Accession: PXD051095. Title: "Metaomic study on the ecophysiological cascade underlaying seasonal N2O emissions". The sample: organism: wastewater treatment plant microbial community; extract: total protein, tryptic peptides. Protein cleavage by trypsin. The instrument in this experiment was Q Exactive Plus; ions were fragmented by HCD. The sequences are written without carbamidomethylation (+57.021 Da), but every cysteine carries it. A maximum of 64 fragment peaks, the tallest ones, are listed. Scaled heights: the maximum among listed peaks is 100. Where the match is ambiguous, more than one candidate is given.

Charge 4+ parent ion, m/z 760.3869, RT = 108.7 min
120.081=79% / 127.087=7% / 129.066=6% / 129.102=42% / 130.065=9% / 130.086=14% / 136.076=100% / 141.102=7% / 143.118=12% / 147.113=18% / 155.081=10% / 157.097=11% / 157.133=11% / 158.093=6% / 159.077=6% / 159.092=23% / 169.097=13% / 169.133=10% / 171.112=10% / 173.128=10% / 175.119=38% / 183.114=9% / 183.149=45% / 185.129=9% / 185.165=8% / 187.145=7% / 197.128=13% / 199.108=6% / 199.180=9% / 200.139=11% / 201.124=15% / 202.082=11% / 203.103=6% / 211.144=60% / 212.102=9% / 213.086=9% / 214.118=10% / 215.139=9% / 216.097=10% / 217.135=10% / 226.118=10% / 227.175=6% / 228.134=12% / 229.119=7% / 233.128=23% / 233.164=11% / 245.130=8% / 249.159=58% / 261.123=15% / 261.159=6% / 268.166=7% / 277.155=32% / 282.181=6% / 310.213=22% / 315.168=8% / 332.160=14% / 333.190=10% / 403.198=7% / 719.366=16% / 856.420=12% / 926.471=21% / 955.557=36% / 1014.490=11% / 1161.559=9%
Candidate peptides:
1. LYVGGLPYAATESQLSNLFSAHGTVESAR, 0.90
Modifications: none
Theoretical neutral mass: 3037.5145 Da
Matched intensity: 40%
Bond coverage: 7 of 28
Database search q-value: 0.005
Stretches of unproven order: L1-Y2, V3-L18, S20-A21, G23-E26, S27-A28
Labelled peaks: 175.119 (y1), 333.190 (y3), 719.366 (y7), 856.420 (y8), 1014.490 (y10), 1161.559 (y11), 277.155 (b2), 158.093 (y1-NH3), 249.159 (a2), 214.118 (int. VGG), 228.134 (int. GGL), 268.166 (int. GLP), 315.168 (int. LSN), 332.160 (int. PYA), 403.198 (int. PYAA), 120.081 (F immonium), 136.076 (Y immonium)